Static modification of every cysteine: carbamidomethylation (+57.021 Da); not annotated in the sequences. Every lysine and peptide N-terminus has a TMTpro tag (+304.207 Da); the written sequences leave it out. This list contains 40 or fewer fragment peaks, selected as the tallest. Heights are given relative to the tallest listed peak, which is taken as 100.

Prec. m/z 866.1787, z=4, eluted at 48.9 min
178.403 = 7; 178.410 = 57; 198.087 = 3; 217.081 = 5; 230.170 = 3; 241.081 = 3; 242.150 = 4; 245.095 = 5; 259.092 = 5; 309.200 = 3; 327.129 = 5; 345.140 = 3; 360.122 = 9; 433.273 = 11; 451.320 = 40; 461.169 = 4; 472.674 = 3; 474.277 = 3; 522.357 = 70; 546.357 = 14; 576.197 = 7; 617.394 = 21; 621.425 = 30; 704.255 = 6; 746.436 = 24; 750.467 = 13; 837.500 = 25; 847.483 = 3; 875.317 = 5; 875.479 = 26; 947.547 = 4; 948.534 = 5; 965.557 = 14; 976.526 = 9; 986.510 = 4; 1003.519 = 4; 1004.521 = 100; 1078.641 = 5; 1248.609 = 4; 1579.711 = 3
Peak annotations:
451.32  y_1
522.36  y_2
621.43  y_3
750.47  y_4
837.50  y_5
965.56  y_6
1078.64  y_7
433.27  b_1
546.36  b_2
617.39  b_3
746.44  b_4
875.48  b_5
1004.52  b_6
1248.61  b_8
1579.71  b_11
947.55  y_6-18
948.53  y_6-17
474.28  y_6-18^2+
986.51  b_6-18
847.48  a_5
976.53  a_6
217.08  internal DT
241.08  internal EE-18
242.15  internal IQ
245.10  internal PM(ox)
259.09  internal EE
327.13  internal TDQ-18
345.14  internal TDQ
360.12  internal PM(ox)D
461.17  internal PM(ox)DT
576.20  internal PM(ox)DTD
704.26  internal PM(ox)DTDQ
Suggested sequence: QLAEEEPM(ox)DTDQGNSM(ox)LSAIQSEVAK (confident, 99%)
Molecular formula: C131[13C]14H239N33[15N]4O55S2; Protein's organism: Homo sapiens; Precursor neutral mass: 3460.686 Da; Residues the ladder does not order: P7-M8, D9-D11, Q12-A19

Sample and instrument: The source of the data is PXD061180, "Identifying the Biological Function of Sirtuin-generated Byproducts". Sample: Homo sapiens. HCT116 NP-40 lysates treated 30 min with 1 mM metabolite or water, heated 48-58 °C, soluble fraction pooled, SP3 trypsin/LysC digestion, TMTpro labelling, basic RP fractionation (12 fractions), nanoLC-MS/MS on Orbitrap Fusion Lumos, HCD MS2. Sample conditions: strain: HCT116; material: cell lysate; extract: soluble fraction after 48-58 °C heat gradient; multiplexed treatments: water control, O-acetyl-ADP-ribose, ADP-ribose, nicotinamide, NAD, AMP (1 mM each). Enzyme used for proteolysis: trypsin. Spectra from Orbitrap Fusion Lumos, fragmentation method HCD.